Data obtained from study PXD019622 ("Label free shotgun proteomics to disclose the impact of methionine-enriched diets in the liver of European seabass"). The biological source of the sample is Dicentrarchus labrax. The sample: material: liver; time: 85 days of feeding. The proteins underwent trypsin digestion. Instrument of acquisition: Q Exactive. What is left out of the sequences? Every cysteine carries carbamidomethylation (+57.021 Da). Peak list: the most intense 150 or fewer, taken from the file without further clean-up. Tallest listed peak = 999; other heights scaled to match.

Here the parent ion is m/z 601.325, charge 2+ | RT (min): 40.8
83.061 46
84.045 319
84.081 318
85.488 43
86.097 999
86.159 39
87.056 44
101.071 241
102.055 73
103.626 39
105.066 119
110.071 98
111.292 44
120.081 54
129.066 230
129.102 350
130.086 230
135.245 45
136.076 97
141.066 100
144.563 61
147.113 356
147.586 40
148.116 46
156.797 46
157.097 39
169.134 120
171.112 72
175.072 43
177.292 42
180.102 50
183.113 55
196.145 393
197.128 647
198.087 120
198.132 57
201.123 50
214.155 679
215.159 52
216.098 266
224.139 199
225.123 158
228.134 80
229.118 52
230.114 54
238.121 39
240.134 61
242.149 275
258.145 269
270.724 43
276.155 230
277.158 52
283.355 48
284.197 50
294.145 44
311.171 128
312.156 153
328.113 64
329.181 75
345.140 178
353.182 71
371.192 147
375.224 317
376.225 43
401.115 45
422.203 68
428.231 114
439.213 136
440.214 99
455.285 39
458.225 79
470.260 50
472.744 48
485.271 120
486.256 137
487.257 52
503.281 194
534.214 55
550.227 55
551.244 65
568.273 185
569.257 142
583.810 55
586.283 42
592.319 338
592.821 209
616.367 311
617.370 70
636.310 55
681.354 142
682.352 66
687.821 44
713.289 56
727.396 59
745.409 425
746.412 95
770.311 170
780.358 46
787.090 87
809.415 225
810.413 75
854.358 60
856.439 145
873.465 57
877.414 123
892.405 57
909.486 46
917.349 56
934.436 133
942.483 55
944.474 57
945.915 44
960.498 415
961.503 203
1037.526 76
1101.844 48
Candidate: QLSQELQVEK
Assignment confidence: confident, 99%
Mods: none
Matched intensity: 69%
Bonds covered: 8 of 9
From protein: Kinectin 1 (ktn1, A0A8C4E2Z8)
Species: Dicentrarchus labrax
Observed mass: 1200.635 Da
Order not fixed by the main ion series: Q1-L2
Annotated peaks: 147.113 (y1), 276.155 (y2), 375.224 (y3), 503.281 (y4), 616.367 (y5), 745.409 (y6), 873.465 (y7), 960.498 (y8), 242.149 (b2), 329.181 (b3), 586.283 (b5), 129.102 (y1-18), 130.086 (y1-17), 258.145 (y2-18), 485.271 (y4-18), 486.256 (y4-17), 727.396 (y6-18), 856.439 (y7-17), 428.231 (y7-18^2), 942.483 (y8-18), 224.139 (b2-18), 225.123 (b2-17), 311.171 (b3-18), 312.156 (b3-17), 568.273 (b5-18), 569.257 (b5-17), 681.354 (b6-18), 809.415 (b7-18), 1037.526 (b9-18), 101.071 (a1), 214.155 (a2), 592.319 (precursor-18^2), 183.113 (internal-LS-18), 198.087 (internal-SQ-18), 201.123 (internal-LS), 216.098 (internal-SQ), 228.134 (internal-QV), 229.118 (internal-VE), 345.140 (internal-SQE), 353.182 (internal-QEL-18), 371.192 (internal-QEL), 458.225 (internal-LSQE), 470.260 (internal-ELQV), 84.045 (imm(E-18)), 84.081 (imm(K-17)), 86.097 (imm(L/I)), 102.055 (imm(E)), 148.116 (y1 13C), 215.159 (a2 13C), 277.158 (y2 13C), 376.225 (y3 13C), 487.257 (y4-17 13C), 592.821 (precursor-18^2 13C), 617.370 (y5 13C), 682.352 (b6-18 13C), 746.412 (y6 13C), 810.413 (b7-18 13C), 961.503 (y8 13C)
Probably co-isolated: IGLM[+15.9949]GYNCEK (2+), giving 171.112 (b2), 284.197 (b3), 550.227 (y4), 713.289 (y5), 770.311 (y6), 917.349 (y7)